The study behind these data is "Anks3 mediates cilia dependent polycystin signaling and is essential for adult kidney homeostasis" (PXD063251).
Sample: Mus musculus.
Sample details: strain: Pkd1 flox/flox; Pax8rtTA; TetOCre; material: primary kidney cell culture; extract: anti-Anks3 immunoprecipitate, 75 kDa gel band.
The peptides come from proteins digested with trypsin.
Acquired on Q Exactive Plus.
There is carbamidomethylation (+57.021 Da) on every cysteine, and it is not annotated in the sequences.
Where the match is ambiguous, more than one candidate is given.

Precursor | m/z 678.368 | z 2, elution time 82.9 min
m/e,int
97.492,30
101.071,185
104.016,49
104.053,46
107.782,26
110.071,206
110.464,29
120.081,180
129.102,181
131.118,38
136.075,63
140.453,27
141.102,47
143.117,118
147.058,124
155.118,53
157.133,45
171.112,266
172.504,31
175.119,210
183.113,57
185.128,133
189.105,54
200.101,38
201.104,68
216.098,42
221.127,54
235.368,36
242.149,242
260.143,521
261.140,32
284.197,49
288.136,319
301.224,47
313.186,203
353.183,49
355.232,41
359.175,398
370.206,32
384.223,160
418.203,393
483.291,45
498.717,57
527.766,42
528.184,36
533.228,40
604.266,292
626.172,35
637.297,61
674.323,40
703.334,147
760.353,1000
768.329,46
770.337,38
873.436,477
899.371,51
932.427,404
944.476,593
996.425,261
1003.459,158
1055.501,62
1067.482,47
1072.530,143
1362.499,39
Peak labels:
101.071  Q immonium
143.117  a2
157.133  int(AL-CO)
171.112  b2
175.119  y1
185.128  int(AL)
200.101  int(QA)
242.149  int(LQ)
284.197  b3
313.186  int(ALQ)
370.206  int(QALG)
384.223  int(ALQA)
418.203  y4
483.291  b5
527.766  y11-H2O^2
533.228  y5
604.266  y6
703.334  y7
760.353  y8
873.436  y9
944.476  y10
1055.501  y11-NH3
1072.530  y11
First choice: VALQALGVADGGER
How sure: near certain
Calculated mass: 1354.7205 Da
Matched intensity: 54%
Backbone bonds with an ion: 10 of 13
Organism: Mus musculus
Order not shown by the fragments: V1-A2, G11-E13